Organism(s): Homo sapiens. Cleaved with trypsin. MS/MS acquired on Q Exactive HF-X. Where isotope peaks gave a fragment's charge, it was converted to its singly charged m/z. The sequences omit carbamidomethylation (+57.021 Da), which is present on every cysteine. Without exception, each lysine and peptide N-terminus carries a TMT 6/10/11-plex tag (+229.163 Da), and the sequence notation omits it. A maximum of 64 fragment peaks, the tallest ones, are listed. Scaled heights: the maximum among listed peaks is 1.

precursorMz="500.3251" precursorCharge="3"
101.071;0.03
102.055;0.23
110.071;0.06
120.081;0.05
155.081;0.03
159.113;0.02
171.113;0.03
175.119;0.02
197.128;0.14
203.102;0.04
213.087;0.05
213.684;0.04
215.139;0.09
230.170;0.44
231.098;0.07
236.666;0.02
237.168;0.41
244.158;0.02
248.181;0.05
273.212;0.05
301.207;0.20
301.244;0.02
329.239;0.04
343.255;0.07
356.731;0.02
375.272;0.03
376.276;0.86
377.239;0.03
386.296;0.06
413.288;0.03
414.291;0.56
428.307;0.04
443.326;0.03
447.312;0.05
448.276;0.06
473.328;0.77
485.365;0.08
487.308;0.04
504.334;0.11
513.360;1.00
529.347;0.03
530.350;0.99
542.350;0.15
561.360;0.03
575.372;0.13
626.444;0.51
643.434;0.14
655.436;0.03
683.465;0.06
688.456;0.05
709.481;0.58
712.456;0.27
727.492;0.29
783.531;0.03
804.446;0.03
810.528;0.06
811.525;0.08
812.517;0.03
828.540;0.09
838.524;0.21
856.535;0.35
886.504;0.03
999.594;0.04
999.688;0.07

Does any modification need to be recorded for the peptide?
The answer is no.

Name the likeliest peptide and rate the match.
ALVLTEIGPK (prob. 0.99)

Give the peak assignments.
b3 = 513.360 | y3 = 530.350 | y1 = 376.276 | y2 = 473.328 | b5-H2O = 709.481 | b2 = 414.291 | b4 = 626.444 | whole tag = 230.170 | y2++ = 237.168 | b6 = 856.535 | b5 = 727.492 | imm. E = 102.055 | b6-H2O = 838.524 | b1 = 301.207 | int LT-H2O = 197.128 | y4 = 643.434 | int LT = 215.139 | a6 = 828.540 | a3 = 485.365 | int TE = 231.098 | a2 = 386.296 | int TE-H2O = 213.087 | a1 = 273.212 | int TE-CO = 203.102 | int GP = 155.081 | int IG = 171.113

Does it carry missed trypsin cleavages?
No missed cleavages.

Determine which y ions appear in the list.
y1, y2, y3 and y4.

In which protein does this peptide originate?
Inositol monophosphatase 2 (IMPA2, O14732), residues 168 to 177.

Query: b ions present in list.
b1, b2, b3, b4, b5 and b6.